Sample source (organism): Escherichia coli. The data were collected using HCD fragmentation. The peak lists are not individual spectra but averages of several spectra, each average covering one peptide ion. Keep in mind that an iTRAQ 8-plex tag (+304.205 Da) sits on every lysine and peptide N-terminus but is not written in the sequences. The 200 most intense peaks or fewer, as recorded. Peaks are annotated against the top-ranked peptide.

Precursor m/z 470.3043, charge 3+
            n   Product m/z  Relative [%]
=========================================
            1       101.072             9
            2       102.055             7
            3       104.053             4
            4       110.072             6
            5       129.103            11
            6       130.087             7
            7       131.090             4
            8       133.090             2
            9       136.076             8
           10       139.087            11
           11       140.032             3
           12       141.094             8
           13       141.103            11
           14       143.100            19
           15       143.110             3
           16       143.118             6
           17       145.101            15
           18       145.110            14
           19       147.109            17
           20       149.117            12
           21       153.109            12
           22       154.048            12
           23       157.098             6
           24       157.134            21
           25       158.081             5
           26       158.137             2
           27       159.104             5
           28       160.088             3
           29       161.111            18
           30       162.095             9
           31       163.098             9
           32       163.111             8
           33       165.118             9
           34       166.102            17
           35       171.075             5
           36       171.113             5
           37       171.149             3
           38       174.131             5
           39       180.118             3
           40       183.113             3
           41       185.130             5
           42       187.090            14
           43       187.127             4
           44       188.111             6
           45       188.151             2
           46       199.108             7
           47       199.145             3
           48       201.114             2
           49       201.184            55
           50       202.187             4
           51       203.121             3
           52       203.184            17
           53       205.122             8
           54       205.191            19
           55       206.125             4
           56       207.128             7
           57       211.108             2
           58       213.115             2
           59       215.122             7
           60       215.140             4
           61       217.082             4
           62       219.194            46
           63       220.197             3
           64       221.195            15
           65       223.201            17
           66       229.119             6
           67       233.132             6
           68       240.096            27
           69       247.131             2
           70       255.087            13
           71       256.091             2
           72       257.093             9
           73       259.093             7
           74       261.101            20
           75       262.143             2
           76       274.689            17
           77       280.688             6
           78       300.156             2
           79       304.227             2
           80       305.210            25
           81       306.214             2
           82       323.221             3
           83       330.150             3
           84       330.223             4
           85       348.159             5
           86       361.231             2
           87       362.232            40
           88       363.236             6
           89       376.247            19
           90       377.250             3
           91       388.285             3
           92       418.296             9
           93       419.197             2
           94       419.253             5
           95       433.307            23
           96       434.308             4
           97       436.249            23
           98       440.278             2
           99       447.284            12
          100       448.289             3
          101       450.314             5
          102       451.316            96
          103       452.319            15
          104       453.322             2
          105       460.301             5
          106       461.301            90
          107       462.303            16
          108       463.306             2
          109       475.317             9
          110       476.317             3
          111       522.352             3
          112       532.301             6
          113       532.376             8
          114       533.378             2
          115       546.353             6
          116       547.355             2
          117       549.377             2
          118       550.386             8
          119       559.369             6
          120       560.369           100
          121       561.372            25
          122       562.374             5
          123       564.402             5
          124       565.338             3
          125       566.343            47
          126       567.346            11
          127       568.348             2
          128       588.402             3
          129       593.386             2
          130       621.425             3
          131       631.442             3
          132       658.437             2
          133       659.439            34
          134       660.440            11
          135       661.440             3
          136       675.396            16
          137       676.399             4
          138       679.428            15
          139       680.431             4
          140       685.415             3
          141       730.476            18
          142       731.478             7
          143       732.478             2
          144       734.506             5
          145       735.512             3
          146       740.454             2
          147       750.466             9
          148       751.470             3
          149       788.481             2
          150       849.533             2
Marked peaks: y1 451.316, y2 566.343, y3 679.428, y4 750.466, y5 849.533, b1 362.232, b2 461.301, b3 560.369, b4 659.439, b5 730.476, a2 433.307, a3 532.376, a4 631.442, int(AID) 300.156, cleaved tag 305.210, cleaved tag isotope 306.214, b1 isotope 363.236, a2 isotope 434.308, y1 isotope 452.319, y1 2nd isotope 453.322, b2 isotope 462.303, b2 2nd isotope 463.306, a3 isotope 533.378, b3 isotope 561.372, b3 2nd isotope 562.374, y2 isotope 567.346, y2 2nd isotope 568.348, b4 isotope 660.440, b4 2nd isotope 661.440, y3 isotope 680.431, b5 isotope 731.478, b5 2nd isotope 732.478, y4 isotope 751.470
Ranked matches: {"GVVVAIDK": 0.99}
Mods: only the fixed ones; Chemical formula: C50[13C]14H113N15[15N]2O17; Share of listed intensity explained: 41%; Backbone bonds with an ion: 7 of 7; Organism: Escherichia coli; Residues whose order the peaks leave open: none